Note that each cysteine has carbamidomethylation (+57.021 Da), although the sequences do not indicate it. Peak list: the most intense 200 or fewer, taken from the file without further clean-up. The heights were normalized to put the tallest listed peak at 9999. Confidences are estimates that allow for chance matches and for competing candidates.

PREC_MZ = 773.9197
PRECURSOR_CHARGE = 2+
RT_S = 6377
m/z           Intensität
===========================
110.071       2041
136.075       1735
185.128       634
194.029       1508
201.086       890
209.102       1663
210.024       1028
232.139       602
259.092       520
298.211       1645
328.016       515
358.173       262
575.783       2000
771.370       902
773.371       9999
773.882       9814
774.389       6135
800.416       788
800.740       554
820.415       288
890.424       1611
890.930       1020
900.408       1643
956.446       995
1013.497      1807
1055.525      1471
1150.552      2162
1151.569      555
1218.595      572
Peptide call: ALLVHLEGQNPEAR
Assignment confidence: 90%
Mass error: -1.0 ppm; Bond coverage: 6 of 13; Source protein: GTPase HflX (hflX, Q88DD4); Position in protein: 12-25; Measured neutral mass: 1545.825 Da
Peak annotations:
m/z 110.071: immonium H
m/z 185.128: b2+
m/z 201.086: int. EA
m/z 298.211: b3+
m/z 358.173: y3-NH3+
m/z 575.783: y10++
m/z 771.370: y7+
m/z 900.408: y8+
m/z 1013.497: y9+
m/z 1150.552: y10+

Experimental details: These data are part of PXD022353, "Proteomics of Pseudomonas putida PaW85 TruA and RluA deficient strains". The sample under study is from Pseudomonas putida KT2440. Experimental condition: strain: PaW85 (KT2440 isogenic); material: whole cells; genotype: rluA deletion; medium: M9 glucose + casamino acids; time: mid-log phase. The digestion used trypsin. Measured on LTQ Orbitrap XL.